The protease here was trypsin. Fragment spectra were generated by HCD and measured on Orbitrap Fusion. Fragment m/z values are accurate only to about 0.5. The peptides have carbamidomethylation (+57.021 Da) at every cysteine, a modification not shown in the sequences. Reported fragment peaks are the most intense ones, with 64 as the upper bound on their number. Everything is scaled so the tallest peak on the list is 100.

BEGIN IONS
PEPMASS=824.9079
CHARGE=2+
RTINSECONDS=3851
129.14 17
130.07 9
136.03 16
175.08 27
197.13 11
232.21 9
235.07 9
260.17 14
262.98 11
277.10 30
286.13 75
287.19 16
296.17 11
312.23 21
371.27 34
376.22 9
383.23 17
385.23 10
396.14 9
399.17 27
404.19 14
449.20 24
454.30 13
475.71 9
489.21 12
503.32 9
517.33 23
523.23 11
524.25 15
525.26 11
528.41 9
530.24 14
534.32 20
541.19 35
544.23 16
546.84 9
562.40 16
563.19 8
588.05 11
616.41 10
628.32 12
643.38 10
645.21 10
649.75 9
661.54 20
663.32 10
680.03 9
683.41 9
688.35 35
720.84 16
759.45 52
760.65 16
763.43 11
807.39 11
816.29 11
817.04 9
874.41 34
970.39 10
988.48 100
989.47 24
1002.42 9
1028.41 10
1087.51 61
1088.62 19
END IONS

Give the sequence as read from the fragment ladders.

Precursor m/z 824.9079, charge 2+, neutral mass 1647.801 Da.

Starting from water plus a proton (19.018), the y series reads from the C-terminus:
y1 175.08: +156.06 = R
y2 312.23: +137.15 = H
y3 383.23: +71.00 = A
y4 454.30: +71.07 = A
y5 541.19: +86.89 = S
y6 688.35: +147.16 = F
y7 759.45: +71.10 = A
y8 874.41: +114.96 = D
y9 988.48: +114.07 = N
y10 1087.51: +99.03 = V
Taking the last y ion from MH+ leaves 561.30 = an open gap

With a proton (1.007) as the starting point, the b ladder from the N-terminus reads:
b? 286.13: +285.12 = a gap (could be E + R, or V + W, in either order)
b? 399.17: +113.04 = L/I
b? 562.40: +163.23 = Y

Partial sequence: <gap 285.12>LYVNDAFSAAHR. Leu and Ile weigh the same, so both are written L.

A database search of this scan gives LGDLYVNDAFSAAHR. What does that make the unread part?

LGD weighs 285.132, for the gap of 285.12.
Its calculated mass is 1647.801 Da, and the precursor gives 1647.801.

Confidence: almost certain, 99%
Marked peaks: [(988.48, "y9"), (286.13, "b3"), (1087.51, "y10"), (759.45, "y7"), (688.35, "y6"), (541.19, "y5"), (371.27, "a4 or y7-H2O++"), (874.41, "y8"), (399.17, "b4"), (175.08, "y1"), (989.47, "y9 isotope"), (312.23, "y2"), (534.32, "a5"), (1088.62, "y10 isotope"), (383.23, "y3"), (136.03, "Imm-Y"), (562.40, "b5"), (760.65, "y7 isotope"), (544.23, "b5-H2O"), (524.25, "y5-NH3"), (454.30, "y4"), (523.23, "y5-H2O"), (643.38, "b6-H2O")]